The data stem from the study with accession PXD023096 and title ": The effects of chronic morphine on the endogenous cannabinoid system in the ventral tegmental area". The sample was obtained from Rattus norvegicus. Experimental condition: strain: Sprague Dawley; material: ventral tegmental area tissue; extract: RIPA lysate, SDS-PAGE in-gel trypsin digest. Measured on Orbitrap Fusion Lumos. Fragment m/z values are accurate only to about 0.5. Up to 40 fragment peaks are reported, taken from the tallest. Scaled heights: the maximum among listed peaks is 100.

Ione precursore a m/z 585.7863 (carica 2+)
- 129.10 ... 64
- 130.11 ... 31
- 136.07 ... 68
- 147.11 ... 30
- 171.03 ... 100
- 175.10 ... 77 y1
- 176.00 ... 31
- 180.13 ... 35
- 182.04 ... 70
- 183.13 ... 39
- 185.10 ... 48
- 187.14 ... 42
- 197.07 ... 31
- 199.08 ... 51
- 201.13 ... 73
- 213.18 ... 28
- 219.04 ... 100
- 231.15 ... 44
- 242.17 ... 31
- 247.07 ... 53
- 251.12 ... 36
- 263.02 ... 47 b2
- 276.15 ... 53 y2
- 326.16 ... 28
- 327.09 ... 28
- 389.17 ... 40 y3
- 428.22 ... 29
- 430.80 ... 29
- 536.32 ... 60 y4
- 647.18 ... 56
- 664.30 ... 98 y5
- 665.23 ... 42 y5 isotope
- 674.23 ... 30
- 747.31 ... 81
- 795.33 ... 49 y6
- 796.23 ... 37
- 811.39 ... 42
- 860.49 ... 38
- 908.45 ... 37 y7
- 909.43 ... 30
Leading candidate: DM[+15.9949]IMQFITR 55% or DMIM[+15.9949]QFITR 40%
Positional isomers that this scan does not fully resolve.
Protein match: Dynamin-3 (Dnm3, Q08877) | Position in protein: 158-166 | Taxon: Rattus norvegicus